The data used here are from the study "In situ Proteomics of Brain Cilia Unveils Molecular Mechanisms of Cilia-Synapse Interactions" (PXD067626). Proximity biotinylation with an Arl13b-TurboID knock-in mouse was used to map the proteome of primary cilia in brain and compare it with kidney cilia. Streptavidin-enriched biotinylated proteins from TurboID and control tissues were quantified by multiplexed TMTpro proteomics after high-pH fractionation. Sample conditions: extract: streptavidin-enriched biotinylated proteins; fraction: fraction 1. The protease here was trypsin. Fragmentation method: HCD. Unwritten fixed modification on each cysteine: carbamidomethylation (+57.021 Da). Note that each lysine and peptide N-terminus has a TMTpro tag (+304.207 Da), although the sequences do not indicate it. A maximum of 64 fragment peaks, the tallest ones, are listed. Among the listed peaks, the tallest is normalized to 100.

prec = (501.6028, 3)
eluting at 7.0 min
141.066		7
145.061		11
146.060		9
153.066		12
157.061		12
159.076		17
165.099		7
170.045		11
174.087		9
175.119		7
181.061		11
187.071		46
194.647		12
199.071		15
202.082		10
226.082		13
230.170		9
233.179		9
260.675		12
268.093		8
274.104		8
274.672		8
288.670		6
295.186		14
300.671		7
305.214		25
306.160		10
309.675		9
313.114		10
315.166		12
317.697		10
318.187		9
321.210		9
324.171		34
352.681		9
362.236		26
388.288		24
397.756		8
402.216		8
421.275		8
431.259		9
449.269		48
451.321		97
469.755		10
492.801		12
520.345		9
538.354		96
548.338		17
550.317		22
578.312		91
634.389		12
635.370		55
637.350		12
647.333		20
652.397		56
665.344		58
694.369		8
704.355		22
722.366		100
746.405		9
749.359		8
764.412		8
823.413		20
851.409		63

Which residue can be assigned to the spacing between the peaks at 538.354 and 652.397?
Observed 114.043, residue mass 114.043, matched to asparagine (N).

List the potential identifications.
GSESGENSK - 0.99

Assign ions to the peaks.
451.321: y1 | 538.354: y2 | 652.397: y3 | 362.236: b1 | 449.269: b2 | 578.312: b3 | 665.344: b4 | 722.366: b5 | 851.409: b6 | 520.345: y2-H2O | 260.675: y2-H2O++ | 634.389: y3-H2O | 635.370: y3-NH3 | 317.697: y3-H2O++ | 318.187: y3-NH3++ | 764.412: y4-NH3 | 431.259: b2-H2O | 647.333: b4-H2O | 704.355: b5-H2O | 421.275: a2 | 550.317: a3 | 637.350: a4 | 694.369: a5 | 823.413: a6 | 145.061: SG internal | 159.076: GE-CO internal | 174.087: NS-CO internal | 187.071: GE internal | 202.082: NS internal | 274.104: ESG internal | 305.214: tag ion

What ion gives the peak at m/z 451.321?
The ion y1 gives the peak at m/z 451.321; it corresponds to the last residue (K), charge 1+.

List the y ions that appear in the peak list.
y1, y2 and y3.

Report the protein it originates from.
ADP-ribosylation factor-like protein 13B (Arl13b, Q640N2), residues 336 to 344.